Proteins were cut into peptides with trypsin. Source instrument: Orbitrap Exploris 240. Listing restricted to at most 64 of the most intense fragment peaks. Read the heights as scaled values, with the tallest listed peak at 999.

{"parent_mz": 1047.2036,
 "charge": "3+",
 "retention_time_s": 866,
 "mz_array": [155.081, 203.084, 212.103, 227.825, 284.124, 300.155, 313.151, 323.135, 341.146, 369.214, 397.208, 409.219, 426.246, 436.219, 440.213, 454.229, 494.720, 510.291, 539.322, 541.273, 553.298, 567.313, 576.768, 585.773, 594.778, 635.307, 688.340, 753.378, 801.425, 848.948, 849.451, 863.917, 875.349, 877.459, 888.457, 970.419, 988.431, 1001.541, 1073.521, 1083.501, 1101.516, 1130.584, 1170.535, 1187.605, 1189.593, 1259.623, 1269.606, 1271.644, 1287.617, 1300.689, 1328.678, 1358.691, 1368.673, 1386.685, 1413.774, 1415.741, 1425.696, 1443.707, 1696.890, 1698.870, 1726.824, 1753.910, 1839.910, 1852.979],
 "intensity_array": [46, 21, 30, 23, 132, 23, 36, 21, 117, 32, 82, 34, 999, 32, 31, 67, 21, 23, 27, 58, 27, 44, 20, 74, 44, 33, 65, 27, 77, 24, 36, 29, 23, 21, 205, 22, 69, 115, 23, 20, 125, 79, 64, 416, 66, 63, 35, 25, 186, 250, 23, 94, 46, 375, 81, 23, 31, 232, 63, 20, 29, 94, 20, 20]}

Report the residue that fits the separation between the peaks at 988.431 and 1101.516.
Gap 113.085: leucine or isoleucine (L/I), residue mass 113.084.

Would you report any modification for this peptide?
No modification to report.

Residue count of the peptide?
30 residues in total.

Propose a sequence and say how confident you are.
1. ESSDGRENLLSVVGPGEIIGELSLFDPGPR	99%

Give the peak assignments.
ion	m/z
y4	426.25
y11	1187.61
b13	1386.69
y12	1300.69
b14	1443.71
y8	888.46
b12	1287.62
internal PGE	284.12
b10	1101.52
internal GPGE	341.15
y9	1001.54
a13	1358.69
y17	1753.91
internal PGEI	397.21
y13	1413.77
y10	1130.58
y7	801.43
b11-H2O²⁺	585.77
b9	988.43
y6	688.34
b11-H2O	1170.54
y16	1696.89
a12	1259.62
y5	541.27
b13-H2O	1368.67
internal GP	155.08
internal PGEIIG	567.31
b11²⁺	594.78
y16²⁺ isotope	849.45
b12-H2O	1269.61
y4-NH3	409.22
b12-H2O²⁺	635.31
y8-NH3²⁺	436.22
b14-H2O	1425.70
internal GPG	212.10
b17²⁺	863.92
b17	1726.82
y16²⁺	848.95
internal GEI	300.16
a10	1073.52
b8	875.35
internal PGEII	510.29
b9-H2O	970.42
b9²⁺	494.72
y17²⁺	877.46
y18	1852.98
b18	1839.91
b10-H2O	1083.50